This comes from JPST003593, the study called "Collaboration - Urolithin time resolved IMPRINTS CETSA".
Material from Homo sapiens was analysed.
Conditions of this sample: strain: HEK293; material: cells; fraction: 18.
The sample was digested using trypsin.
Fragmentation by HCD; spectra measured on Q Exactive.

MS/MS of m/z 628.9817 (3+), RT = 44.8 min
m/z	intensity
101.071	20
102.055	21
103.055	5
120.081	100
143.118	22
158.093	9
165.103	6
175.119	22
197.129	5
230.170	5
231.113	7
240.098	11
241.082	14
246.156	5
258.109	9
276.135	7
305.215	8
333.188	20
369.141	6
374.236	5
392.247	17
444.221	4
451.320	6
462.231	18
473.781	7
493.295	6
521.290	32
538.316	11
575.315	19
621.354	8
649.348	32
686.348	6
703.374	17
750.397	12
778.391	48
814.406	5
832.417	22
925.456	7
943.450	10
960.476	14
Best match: (+304.21)-SEQEFQEQLESAR [99%]
Formula: C73[13C]7H126N20[15N]2O30
Calculated mass: 1883.9186 Da
Error: +2.5 ppm
Matched intensity: 84%
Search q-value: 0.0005
Protein: Methylcrotonoyl-CoA carboxylase subunit alpha, mitochondrial (MCCC1, Q96RQ3)
Protein positions: 220-232
Taxon: Homo sapiens
Measured neutral mass: 1883.923 Da
Stretches of unproven order: none
Peak annotations: 175.119 y1, 246.156 y2, 333.188 y3, 462.231 y4, 575.315 y5, 703.374 y6, 832.417 y7, 960.476 y8, 392.247 b1, 521.290 b2, 649.348 b3, 778.391 b4, 925.456 b5, 158.093 y1-NH3, 444.221 y4-H2O, 686.348 y6-NH3, 814.406 y7-H2O, 943.450 y8-NH3, 493.295 a2, 621.354 a3, 750.397 a4, 240.098 internal EQ-H2O, 258.109 internal EQ, 276.135 internal FQ, 101.071 imm(Q), 102.055 imm(E), 120.081 imm(F), 305.215 whole tag